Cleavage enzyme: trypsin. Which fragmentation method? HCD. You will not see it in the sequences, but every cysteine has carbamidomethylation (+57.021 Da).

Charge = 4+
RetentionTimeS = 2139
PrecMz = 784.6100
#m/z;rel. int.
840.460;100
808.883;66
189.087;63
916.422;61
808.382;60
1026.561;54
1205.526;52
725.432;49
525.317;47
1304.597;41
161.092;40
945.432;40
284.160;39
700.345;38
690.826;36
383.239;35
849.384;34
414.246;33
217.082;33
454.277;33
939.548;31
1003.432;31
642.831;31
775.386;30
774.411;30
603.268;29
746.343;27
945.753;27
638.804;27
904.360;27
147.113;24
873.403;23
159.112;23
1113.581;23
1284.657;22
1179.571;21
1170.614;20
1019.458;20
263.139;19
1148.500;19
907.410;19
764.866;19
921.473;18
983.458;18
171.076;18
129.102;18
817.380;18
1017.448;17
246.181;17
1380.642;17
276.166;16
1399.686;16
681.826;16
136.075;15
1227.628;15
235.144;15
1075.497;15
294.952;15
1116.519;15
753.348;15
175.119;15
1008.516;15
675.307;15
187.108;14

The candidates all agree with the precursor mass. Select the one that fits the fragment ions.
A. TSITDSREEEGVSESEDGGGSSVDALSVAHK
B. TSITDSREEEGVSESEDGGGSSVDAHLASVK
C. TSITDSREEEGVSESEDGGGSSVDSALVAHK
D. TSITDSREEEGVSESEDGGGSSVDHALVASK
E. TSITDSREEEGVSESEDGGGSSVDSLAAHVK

E - TSITDSREEEGVSESEDGGGSSVDSLAAHVK. Matched b and y ions by option: 23 for A, 23 for B, 23 for C, 22 for D and 26 for E.

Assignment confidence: 0.99
Assigned peaks:
147.113,y1
246.181,y2
383.239,y3
454.277,y4
525.317,y5
725.432,y7
840.460,y8
1026.561,y10
1113.581,y11
1170.614,y12
1227.628,y13
1284.657,y14
642.831,y14++
1399.686,y15
700.345,y15++
764.866,y16++
808.382,y17++
916.422,y19++
873.403,y26+++
945.432,y28+++
189.087,b2
1019.458,b9
1148.500,b10
1205.526,b11
603.268,b11++
1304.597,b12
129.102,y1-H2O
907.410,y19-H2O++
171.076,b2-H2O
284.160,b3-H2O
161.092,a2
159.112,internal VS-CO
187.108,internal VS
217.082,internal TD
808.883,y17++ iso1